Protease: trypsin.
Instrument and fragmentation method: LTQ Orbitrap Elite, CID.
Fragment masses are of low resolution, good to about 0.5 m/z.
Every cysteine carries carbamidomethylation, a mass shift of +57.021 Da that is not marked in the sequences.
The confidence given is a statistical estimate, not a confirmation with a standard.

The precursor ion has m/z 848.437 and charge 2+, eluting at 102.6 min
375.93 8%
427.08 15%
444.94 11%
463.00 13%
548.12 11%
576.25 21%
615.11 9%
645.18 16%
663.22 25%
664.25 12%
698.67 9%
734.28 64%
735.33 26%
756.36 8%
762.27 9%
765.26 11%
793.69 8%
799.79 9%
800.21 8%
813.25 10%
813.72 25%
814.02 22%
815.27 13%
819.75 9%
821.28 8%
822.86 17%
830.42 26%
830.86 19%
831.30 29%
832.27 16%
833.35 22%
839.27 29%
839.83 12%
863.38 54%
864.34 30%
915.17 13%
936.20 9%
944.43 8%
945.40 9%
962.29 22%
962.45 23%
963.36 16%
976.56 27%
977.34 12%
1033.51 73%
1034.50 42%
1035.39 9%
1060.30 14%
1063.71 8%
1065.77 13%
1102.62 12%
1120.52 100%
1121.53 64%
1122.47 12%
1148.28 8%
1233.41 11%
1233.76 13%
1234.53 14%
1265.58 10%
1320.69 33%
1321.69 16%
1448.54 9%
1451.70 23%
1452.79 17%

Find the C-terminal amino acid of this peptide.
K (lysine).

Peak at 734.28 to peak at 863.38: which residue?
It works out to 129.10, which fits glutamate (E) (residue mass 129.04).

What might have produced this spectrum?
PFMSLSGLEPFELTK
Confidence in the match: very strong, 99%

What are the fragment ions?
463.00 b4; 576.25 b5; 645.18 b6-H2O; 663.22 b6; 664.25 b6 isotope; 734.28 y6; 735.33 y6 isotope; 833.35 b8; 839.27 precursor-H2O^2; 863.38 y7; 864.34 y7 isotope; 944.43 b9-H2O; 962.45 b9; 963.36 b9 isotope; 976.56 y8; 1033.51 y9; 1034.50 y9 isotope; 1120.52 y10; 1121.53 y10 isotope; 1233.76 y11; 1320.69 y12; 1321.69 y12 isotope; 1448.54 b13; 1451.70 y13; 1452.79 y13 isotope

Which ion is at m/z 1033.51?
m/z 1033.51 is assigned as y9, that is, the last 9 residues (GLEPFELTK), charge 1+.

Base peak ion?
m/z 1120.52 is assigned as y10, that is, the last 10 residues (SGLEPFELTK), charge 1+.

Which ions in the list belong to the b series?
b4, b5, b6, b8, b9 and b13.

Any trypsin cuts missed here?
None present.